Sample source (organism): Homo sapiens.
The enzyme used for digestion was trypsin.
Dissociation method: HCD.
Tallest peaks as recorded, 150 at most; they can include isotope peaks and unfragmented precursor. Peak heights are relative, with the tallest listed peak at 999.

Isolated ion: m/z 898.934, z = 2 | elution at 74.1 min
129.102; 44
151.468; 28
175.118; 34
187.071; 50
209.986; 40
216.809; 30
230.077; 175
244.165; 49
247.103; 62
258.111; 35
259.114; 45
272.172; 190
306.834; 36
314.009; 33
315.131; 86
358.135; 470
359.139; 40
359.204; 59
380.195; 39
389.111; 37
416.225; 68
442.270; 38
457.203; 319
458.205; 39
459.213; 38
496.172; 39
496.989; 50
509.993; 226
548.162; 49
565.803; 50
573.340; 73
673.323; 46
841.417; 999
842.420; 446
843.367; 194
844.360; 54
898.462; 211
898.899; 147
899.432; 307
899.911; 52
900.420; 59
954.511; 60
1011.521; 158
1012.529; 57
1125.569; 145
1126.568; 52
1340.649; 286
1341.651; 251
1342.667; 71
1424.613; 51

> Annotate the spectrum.
175.12 is y1, 272.17 is y2, 359.20 is y3, 416.23 is y4, 673.32 is y6, 841.42 is y8, 954.51 is y9, 1011.52 is y10, 1125.57 is y11, 1340.65 is y13, 230.08 is b2, 358.14 is b3, 457.20 is b4, 843.37 is b8, 315.13 is internal EQG, 359.14 is b3 13C, 458.21 is b4 13C, 842.42 is y8 13C, 1012.53 is y10 13C, 1126.57 is y11 13C, 1341.65 is y13 13C

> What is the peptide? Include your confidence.
[Carbamyl]-GEQVSQNGLPAEQGSPR - 0.99